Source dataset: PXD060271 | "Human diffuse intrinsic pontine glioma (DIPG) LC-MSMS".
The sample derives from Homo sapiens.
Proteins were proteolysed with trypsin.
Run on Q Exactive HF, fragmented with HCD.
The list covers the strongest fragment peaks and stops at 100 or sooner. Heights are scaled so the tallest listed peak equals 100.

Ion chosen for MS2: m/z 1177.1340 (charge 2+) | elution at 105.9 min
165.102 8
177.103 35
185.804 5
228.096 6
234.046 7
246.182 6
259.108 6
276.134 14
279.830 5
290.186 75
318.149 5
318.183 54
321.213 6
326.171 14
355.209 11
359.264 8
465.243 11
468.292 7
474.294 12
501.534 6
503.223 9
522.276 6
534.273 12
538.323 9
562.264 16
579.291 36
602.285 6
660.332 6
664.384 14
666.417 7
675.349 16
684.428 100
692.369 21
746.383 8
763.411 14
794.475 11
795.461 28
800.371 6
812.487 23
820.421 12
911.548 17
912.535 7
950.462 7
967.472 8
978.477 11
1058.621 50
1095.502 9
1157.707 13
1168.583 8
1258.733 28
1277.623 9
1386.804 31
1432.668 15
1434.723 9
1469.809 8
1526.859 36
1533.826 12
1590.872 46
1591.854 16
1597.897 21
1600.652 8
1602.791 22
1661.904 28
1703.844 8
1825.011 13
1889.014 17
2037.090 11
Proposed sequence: [Carbamidomethyl]-FLFGGLAGM[Oxidation]GATVFVQPLDLVK
Probability: 0.65
Observed mass: 2352.253 Da
Interpreted peaks:
177.103,a1
246.182,y2
290.186,a2
318.183,b2
326.171,int(PLD)
359.264,y3
465.243,b3
474.294,y4
522.276,b4
538.323,int(PLDLV)
579.291,b5
664.384,a6
666.417,y6-H2O
684.428,y6
692.369,b6
763.411,b7
794.475,y7-H2O
795.461,y7-NH3
812.487,y7
820.421,b8
911.548,y8
967.472,b9
1058.621,y9
1157.707,y10
1258.733,y11
1277.623,b13-H2O
1386.804,y13
1526.859,y15-CH4SO
1533.826,y14
1590.872,y15
1597.897,y16-CH4SO
1661.904,y16
1825.011,y19-CH4SO
1889.014,y19